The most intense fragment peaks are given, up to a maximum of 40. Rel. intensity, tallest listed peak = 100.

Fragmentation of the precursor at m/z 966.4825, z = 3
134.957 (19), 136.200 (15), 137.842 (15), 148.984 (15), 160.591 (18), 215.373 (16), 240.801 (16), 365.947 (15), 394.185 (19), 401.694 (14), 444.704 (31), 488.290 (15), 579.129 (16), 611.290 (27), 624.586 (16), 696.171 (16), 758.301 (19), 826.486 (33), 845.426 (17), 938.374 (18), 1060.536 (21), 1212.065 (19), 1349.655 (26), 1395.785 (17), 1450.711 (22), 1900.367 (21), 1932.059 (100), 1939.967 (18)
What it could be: {"(+229.16)-HGGEDYVFSLLTGYC(+71.04)EPPTGVSLR": "60%"}
Observed mass: 2896.426 Da
Fragment matches:
134.957 (19) = unknown, 136.200 (15) = unknown, 137.842 (15) = unknown, 148.984 (15) = unknown, 160.591 (18) = unknown, 215.373 (16) = unknown, 240.801 (16) = unknown, 365.947 (15) = unknown, 394.185 (19) = unknown, 401.694 (14) = unknown, 444.704 (31) = b6++, 488.290 (15) = unknown, 579.129 (16) = unknown, 611.290 (27) = b9++, 624.586 (16) = unknown, 696.171 (16) = unknown, 758.301 (19) = unknown, 826.486 (33) = y8+, 845.426 (17) = unknown, 938.374 (18) = unknown, 1060.536 (21) = unknown, 1212.065 (19) = unknown, 1349.655 (26) = y12+, 1395.785 (17) = unknown, 1450.711 (22) = y13+, 1900.367 (21) = unknown, 1932.059 (100) = unknown, 1939.967 (18) = unknown

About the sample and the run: The sample derives from Mus musculus. Recorded for this sample: material: brain myelin; mixed conditions: wild type and FA2H knockout at 6, 13 and 17 months. Peptides were produced with trypsin as the protease. The spectra were recorded on LTQ Orbitrap Velos. The software merged each recognised isotope cluster into one peak at charge 1.